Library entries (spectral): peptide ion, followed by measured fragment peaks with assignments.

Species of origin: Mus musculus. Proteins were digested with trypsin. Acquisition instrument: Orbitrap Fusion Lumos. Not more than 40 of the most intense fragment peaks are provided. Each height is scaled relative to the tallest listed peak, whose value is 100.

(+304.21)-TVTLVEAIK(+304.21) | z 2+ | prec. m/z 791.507
110.071 35
120.080 15
136.075 44
159.091 16
175.118 23
230.170 62
232.176 15
305.214 53 whole tag
323.224 100
362.235 12
376.253 38
403.205 34
406.262 52 b1
418.298 12
424.716 14
451.319 75 y1
475.320 19
489.335 33
505.330 33 b2
564.403 21 y2
588.403 11
606.378 58 b3
635.440 26 y3
637.329 15
645.425 25
652.398 11
691.466 11 a4
701.453 16 b4-H2O
719.462 49 b4
736.302 31
764.483 14 y4
767.425 43
818.529 14 b5
819.533 20
850.388 19
947.572 14 b6
948.575 24
1018.610 30 b7
1078.461 12
1096.470 14
Confidence: almost certain

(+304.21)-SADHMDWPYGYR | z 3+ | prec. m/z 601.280
110.071 36 immonium H
136.075 11 immonium Y
175.119 28 y1
230.170 19
241.081 17
258.108 11
259.092 18
305.214 23 whole tag
323.224 12
389.160 15
392.246 24 b1
406.186 16
418.298 15
451.319 34
461.267 22
524.281 16
534.266 14
537.226 36
552.276 100
552.367 14
578.309 51 b3
608.263 48
623.349 23
634.372 14
651.344 67
655.318 28 y5
667.393 14
679.300 67
715.368 18 b4
752.392 11
763.414 18
780.386 68
794.326 88
841.397 30 y6
892.456 15
893.394 25
909.428 55
961.434 15 b6
1022.436 17
1046.617 26
Confidence: almost certain

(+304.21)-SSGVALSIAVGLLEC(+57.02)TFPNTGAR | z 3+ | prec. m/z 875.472
120.080 6 immonium F
136.075 6
175.118 10 y1
228.134 6 int GVA
230.169 6
254.149 11
305.214 8 whole tag
336.196 6
369.175 6
418.298 19
451.319 29
536.299 12 b3
564.403 9
598.293 9 y6-NH3
614.418 14
615.319 44 y6
635.367 43 b4
703.408 8
706.404 76 b5
713.486 26
762.387 21 y7
766.407 6
775.425 8
819.487 38 b6
826.570 11
863.435 14 y8
883.591 10
888.509 100 b7-H2O
906.520 54 b7
940.613 18
1001.593 41 b8-H2O
1019.602 9 b8
1023.465 26 y9
1045.583 7
1090.640 33 b9
1152.507 36 y10
1265.590 20 y11
1378.675 7 y12
1435.695 27 y13
1534.764 8 y14
Confidence: almost certain